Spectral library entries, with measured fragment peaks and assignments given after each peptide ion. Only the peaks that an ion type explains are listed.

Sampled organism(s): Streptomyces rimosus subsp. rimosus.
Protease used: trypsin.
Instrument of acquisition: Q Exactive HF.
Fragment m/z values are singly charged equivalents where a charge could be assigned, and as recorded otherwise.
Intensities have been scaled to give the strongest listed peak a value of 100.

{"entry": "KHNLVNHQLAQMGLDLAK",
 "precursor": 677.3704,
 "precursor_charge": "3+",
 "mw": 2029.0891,
 "peakList": [[946.505,100,"y9"],[1059.589,74,"y10"],[1764.940,72,"y16"],[971.522,68,"b8"],[147.113,57,"y1"],[843.454,50,"b7"],[616.369,48,"y6"],[747.413,44,"y7"],[218.151,43,"y2"],[858.437,36,"y8-NH3"],[1699.875,34,"b15"],[331.235,32,"y3"],[1084.602,30,"b9"],[954.495,27,"b8-NH3"],[875.464,26,"y8"],[1471.770,25,"b13"],[446.263,25,"y4"],[1884.986,23,"y17-NH3"],[1747.925,22,"y16-NH3"],[1187.653,17,"y11"]]}
Reliability: 99%

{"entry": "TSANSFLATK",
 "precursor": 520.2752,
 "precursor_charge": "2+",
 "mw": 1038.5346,
 "peakList": [[86.097,100,"L/I immonium"],[161.093,70,"a2"],[74.061,58,"a1"],[171.077,43,"b2-H2O"],[189.088,39,"b2"],[851.465,35,"y8"],[780.427,33,"y7"],[129.103,31,"y1-H2O"],[319.198,26,"y3"],[147.113,26,"y1"],[248.161,22,"y2"],[666.386,22,"y6"],[87.056,19,"N immonium"],[84.082,17,"K-NH3 immonium"],[242.114,17,"b3-H2O"],[432.283,16,"y4"],[130.087,15,"y1-NH3"],[120.081,14,"F immonium"],[579.356,12,"y5"]]}
Reliability: 99%